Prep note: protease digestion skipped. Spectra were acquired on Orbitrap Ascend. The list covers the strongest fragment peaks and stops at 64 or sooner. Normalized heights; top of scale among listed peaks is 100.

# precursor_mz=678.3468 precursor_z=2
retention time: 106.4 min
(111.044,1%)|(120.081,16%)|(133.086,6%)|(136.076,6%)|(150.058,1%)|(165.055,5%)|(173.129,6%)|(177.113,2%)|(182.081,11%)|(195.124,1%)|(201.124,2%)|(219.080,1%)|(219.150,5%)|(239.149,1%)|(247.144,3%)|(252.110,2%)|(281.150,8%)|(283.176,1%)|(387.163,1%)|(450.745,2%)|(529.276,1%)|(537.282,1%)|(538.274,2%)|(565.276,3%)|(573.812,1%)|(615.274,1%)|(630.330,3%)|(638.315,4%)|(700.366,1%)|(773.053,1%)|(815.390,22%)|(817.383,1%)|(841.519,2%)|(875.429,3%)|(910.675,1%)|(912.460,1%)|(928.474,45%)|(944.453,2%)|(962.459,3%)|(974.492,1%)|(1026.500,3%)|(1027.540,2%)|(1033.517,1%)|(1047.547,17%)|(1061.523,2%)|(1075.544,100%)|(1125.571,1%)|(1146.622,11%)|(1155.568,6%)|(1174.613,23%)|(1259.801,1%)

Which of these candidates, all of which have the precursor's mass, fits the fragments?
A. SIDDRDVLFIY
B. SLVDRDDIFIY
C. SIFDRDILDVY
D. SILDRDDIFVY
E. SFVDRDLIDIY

The answer is D, SILDRDDIFVY.

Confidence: almost certain
Identified fragments: {"120.081": "immonium F", "136.076": "immonium Y", "173.129": "a2", "182.081": "y1", "201.124": "b2", "219.150": "int(FV-CO)", "247.144": "int(FV)", "281.150": "y2", "387.163": "int(DRD)", "538.274": "b9++", "638.315": "y5-H2O", "700.366": "b6", "815.390": "b7", "928.474": "b8", "1047.547": "a9", "1075.544": "b9", "1146.622": "a10", "1155.568": "y9", "1174.613": "b10"}